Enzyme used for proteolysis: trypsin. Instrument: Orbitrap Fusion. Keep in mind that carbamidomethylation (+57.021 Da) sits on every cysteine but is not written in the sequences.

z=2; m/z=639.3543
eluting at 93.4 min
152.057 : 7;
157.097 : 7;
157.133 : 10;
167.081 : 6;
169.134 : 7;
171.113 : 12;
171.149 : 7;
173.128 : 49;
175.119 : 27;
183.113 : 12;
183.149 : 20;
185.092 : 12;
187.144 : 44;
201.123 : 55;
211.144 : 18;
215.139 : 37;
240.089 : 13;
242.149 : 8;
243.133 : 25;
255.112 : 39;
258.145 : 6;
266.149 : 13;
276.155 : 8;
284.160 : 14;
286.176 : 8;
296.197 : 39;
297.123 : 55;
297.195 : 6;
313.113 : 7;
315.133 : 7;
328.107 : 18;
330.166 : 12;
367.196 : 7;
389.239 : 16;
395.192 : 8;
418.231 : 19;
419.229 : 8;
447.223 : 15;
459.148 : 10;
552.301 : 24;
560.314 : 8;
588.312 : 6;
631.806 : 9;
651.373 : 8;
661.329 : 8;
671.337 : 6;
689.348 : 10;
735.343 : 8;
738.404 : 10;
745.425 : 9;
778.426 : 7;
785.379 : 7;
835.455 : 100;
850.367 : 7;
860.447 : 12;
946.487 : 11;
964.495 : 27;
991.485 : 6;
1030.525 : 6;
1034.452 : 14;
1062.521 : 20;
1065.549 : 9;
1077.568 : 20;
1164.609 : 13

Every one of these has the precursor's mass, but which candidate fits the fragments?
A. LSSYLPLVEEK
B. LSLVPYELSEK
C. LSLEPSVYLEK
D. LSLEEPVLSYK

It's C: LSLEPSVYLEK.

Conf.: high, 99%
Fragment annotation: {"y2": 276.16, "y3": 389.24, "y4": 552.30, "y5": 651.37, "y6": 738.40, "y7": 835.46, "y7^2+": 418.23, "y8": 964.50, "y10": 1164.61, "b2": 201.12, "y2-18": 258.15, "y8-18": 946.49, "b2-18": 183.11, "b3-18": 296.20, "a2": 173.13, "internal PSV-18": 266.15, "internal PSV": 284.16, "internal SLE": 330.17, "internal PSVY": 447.22, "internal PSVYLE": 689.35}
Likely interfering peptide: GGDTLPLINPSDGTEICR/3 at m/z 638.98, with y1 175.12, y6 735.34, y7 850.37, y9 1034.45, b11 1065.55